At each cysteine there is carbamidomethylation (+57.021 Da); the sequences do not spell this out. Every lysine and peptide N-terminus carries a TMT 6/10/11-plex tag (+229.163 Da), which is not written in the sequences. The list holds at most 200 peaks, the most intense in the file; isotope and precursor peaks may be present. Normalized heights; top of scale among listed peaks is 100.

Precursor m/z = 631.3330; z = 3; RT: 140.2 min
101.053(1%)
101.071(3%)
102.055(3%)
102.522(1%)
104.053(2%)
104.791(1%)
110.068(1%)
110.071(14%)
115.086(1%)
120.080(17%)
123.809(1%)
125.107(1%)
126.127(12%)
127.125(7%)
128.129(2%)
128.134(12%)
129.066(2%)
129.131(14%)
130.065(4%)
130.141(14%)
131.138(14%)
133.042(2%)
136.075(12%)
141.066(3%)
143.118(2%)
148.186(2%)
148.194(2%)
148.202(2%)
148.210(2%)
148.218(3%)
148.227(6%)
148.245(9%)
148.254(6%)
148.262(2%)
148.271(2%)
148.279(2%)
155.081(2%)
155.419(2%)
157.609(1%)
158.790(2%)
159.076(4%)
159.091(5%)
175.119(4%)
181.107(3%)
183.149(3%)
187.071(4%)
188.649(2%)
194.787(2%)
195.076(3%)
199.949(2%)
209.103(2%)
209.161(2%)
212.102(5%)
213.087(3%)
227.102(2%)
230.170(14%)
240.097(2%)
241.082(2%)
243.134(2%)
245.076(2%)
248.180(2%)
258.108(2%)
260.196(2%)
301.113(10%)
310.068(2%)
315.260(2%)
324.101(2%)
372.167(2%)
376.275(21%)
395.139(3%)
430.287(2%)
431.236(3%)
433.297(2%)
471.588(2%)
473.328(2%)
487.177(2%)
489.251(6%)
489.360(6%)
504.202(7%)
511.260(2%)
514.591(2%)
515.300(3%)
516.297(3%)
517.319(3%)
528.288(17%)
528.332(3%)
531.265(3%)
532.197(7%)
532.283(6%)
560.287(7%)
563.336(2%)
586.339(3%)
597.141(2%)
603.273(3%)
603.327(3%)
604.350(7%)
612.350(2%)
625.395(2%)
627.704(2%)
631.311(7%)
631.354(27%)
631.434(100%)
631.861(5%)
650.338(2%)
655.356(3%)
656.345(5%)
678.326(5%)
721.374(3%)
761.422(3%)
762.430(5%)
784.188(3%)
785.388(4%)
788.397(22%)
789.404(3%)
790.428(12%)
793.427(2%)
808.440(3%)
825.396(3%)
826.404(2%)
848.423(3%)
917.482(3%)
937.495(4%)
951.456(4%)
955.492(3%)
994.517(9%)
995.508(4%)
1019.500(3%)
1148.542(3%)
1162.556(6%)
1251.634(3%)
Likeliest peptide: SLSSWFGLEQPAAGGR, 99%
Formula: C82[13C]4H131N22[15N]O25; Backbone bonds with an ion: 12 of 15; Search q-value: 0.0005; Protein: BSD domain-containing protein (SYAP1, A0ABI7W1V5); Position in protein: 4-19; Order not shown by the fragments: A12-G15
Identified fragments: [(101.071, "immonium Q"), (102.055, "immonium E"), (120.080, "immonium F"), (126.127, "reporter ion"), (127.125, "reporter ion"), (128.129, "reporter ion"), (128.134, "reporter ion"), (129.131, "reporter ion"), (130.141, "reporter ion"), (131.138, "reporter ion"), (159.091, "immonium W"), (175.119, "y1"), (230.170, "cleaved tag"), (430.287, "b2"), (431.236, "y5"), (511.260, "y6-17"), (517.319, "b3"), (528.288, "y6"), (586.339, "b4-18"), (604.350, "b4"), (656.345, "y7"), (762.430, "a5"), (785.388, "y8"), (788.397, "y15^2"), (790.428, "b5"), (937.495, "b6"), (955.492, "y10"), (994.517, "b7")]

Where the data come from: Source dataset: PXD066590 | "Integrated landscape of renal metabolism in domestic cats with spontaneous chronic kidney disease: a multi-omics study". The sample analysed here came from Felis catus. Recorded for this sample: material: kidney cortex. Enzyme: trypsin. MS used: Orbitrap Fusion Lumos.